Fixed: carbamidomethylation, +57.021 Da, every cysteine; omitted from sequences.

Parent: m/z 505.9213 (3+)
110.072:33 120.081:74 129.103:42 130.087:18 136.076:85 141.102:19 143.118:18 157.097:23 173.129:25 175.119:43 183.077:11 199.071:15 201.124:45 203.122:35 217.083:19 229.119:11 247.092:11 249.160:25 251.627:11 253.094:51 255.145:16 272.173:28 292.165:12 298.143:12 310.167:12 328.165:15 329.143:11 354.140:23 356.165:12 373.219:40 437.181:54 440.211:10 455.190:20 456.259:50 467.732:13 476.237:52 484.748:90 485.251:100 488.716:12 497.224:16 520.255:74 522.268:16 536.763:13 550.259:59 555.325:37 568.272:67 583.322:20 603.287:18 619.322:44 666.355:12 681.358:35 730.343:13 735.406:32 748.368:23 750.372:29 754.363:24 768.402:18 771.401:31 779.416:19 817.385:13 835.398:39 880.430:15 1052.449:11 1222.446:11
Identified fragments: 175.119 y1 +R, 272.173 y2 +P, 373.219 y3 +T, 520.255 y4 +M[Oxidation], 619.322 y5 +V, 310.167 y5(2+), 748.368 y6 +E, 835.398 y7 +S, 253.094 b2 +DH, 354.140 b3 +T, 455.190 b4 +T, 568.272 b5 +L, 681.358 b6 +L, 255.145 y2-NH3, 456.259 y4-CH4SO, 251.627 y4-H2O(2+), 555.325 y5-CH4SO, 771.401 y7-CH4SO, 817.385 y7-H2O, 437.181 b4-H2O, 550.259 b5-H2O, 750.372 b7-H2O, 440.211 b8-H2O(2+), 173.129 internal LS-CO, 199.071 internal SE-H2O, 201.124 internal LS, 217.083 internal SE, 229.119 internal EV, 110.072 imm. H
Sequence: DHTTLLSEVM[Oxidation]TPR
Estimated confidence: 0.99
Other possibilities: none
PTMs: oxidation on M10; Elemental formula: C63H106N18O23S; Error: +1.4 ppm; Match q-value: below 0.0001; Protein's organism: Mus musculus; Observed mass: 1514.742 Da; Order taken from the database: D1-H2

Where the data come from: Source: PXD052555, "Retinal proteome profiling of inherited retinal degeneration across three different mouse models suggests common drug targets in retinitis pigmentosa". Taxon: Mus musculus. Retinal proteomes of inherited retinal degeneration mouse models were compared with age- and sex-matched wild-type mice to find shared disease pathways and possible drug targets in retinitis pigmentosa. This set holds the rd10 cohort reared in darkness to postnatal day 28, then moved to cyclic light and sampled at postnatal day 38, with 6 rd10 and 6 wild-type retinas analysed by data-dependent acquisition. Frozen retinas ground in liquid nitrogen, lysed in SDC buffer, reduced with TCEP, alkylated with chloroacetamide, digested with Lys-C and trypsin, desalted on C18; label-free DDA LC-MS/MS on Q Exactive, MaxQuant/MaxLFQ quantification. The sample: material: retina; genotype: wild type; health: healthy; time: postnatal day 38; setting: dark rearing to postnatal day 28, then cyclic light rearing for 9 days; sex: male. Cleavage enzyme: trypsin. Precursors were fragmented using HCD; instrument: Q Exactive.